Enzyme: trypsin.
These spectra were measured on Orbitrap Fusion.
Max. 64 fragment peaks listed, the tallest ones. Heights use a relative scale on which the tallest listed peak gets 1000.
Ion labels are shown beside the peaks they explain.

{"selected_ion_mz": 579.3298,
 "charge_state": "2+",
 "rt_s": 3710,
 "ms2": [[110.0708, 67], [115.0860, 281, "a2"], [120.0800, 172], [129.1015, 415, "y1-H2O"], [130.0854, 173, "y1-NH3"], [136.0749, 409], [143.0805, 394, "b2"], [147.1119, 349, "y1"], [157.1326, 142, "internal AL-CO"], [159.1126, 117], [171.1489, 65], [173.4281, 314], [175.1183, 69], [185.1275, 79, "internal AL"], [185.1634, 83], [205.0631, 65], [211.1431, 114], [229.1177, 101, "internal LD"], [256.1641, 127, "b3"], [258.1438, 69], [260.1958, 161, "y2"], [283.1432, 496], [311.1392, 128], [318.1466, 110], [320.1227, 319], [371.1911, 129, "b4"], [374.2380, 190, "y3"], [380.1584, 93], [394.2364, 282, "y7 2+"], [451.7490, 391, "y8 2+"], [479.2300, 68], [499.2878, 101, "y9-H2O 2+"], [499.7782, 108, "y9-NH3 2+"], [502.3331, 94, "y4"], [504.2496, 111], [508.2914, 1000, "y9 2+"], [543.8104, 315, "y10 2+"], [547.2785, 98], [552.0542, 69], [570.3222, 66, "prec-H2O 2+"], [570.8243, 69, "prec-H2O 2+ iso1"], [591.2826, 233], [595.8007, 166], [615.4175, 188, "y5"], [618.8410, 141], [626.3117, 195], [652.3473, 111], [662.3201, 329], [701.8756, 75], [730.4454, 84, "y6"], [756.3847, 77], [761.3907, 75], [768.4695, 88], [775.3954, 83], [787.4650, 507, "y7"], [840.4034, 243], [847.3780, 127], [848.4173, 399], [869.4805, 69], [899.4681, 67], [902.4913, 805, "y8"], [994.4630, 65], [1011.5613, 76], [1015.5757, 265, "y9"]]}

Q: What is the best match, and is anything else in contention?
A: AALDGDLKNIK
P(correct): 99%
Apparently also in the isolation window: YFSVASGGGTGR, 2+, precursor 579.78. Ions: y1 175.1183, b2 311.1392, y6 504.2496, y7 591.2826, y8 662.3201, y9 761.3907, y10 848.4173